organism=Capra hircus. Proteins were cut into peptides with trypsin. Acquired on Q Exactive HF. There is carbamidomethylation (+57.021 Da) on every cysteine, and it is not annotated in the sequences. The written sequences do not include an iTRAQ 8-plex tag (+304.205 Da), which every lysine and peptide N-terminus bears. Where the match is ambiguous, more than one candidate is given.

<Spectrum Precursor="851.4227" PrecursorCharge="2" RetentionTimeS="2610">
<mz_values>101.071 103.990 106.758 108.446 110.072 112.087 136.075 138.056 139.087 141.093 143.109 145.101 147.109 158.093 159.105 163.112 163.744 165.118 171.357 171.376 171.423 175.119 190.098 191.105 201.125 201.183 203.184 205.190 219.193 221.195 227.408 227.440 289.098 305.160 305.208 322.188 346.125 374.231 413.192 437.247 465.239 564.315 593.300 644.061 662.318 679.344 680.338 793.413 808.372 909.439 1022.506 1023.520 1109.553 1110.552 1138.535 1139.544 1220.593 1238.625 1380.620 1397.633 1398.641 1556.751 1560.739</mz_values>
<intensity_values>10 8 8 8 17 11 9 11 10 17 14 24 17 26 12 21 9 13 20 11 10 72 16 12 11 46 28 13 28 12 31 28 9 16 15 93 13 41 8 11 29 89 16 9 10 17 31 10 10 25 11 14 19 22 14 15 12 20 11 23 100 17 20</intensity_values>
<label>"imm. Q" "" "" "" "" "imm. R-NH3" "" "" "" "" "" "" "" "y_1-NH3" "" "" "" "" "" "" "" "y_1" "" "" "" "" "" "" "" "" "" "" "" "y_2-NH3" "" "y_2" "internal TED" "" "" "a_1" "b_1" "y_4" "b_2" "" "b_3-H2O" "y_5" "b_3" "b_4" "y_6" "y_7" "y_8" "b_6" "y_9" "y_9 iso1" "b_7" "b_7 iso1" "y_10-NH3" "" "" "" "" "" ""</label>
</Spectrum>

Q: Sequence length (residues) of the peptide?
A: The peptide has 11 residues.

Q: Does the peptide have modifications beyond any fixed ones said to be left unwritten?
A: No, none.

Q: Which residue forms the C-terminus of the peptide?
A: Arginine, R.

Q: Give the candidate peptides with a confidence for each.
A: CQSLTEDLEFR, very high, 99%

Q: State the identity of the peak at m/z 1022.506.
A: m/z: 1022.506 | Ion: y_8 | Description: the last 8 residues (LTEDLEFR), charge 1+

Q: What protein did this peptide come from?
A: Lamin B1 (A0A8C2PHM6), residues 245 to 255; it is shared, with other genes numbering 3.

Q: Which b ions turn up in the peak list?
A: b1, b2, b3, b4, b6 and b7.